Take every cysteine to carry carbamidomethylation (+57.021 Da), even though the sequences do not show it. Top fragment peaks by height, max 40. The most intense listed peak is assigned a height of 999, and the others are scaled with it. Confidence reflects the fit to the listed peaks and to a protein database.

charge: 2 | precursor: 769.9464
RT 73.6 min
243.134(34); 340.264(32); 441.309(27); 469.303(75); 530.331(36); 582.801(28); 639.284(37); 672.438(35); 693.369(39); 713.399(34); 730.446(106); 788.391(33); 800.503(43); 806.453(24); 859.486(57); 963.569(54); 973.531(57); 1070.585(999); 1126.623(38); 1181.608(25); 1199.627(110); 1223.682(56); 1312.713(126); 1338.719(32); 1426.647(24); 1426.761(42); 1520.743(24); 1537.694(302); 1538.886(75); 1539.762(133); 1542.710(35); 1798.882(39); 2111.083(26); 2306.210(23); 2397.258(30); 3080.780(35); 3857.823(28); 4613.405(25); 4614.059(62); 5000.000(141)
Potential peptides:
- LIIEPDQSIEIIR	0.99
Molecular formula: C69H119N17O22
Calculated monoisotopic mass: 1537.8716 Da
Precursor error: +4.3 ppm
Measured neutral mass: 1537.878 Da
Order taken from the database: D6-Q7, S8-I9, E10-R13
Fragment annotation:
y9: 1070.585
y11: 1312.713
y10: 1199.627
y6: 730.446
p: 1538.886
b4: 469.303
y8: 973.531
y4: 530.331
y12++: 713.399
internal IE: 243.134
a4: 441.309
y10-H2O: 1181.608
Probable second peptide in the scan: SLDPYYQLTLAVR [z=2] - y6 672.438, y7 800.503, y8 963.569, y9 1126.623, y10 1223.682

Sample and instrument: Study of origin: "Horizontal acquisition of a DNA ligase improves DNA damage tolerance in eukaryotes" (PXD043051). The sample was sourced from Adineta vaga. Conditions of this sample: material: whole animal soluble protein extract. The digesting enzyme was trypsin. Note that the instrument was timsTOF Pro.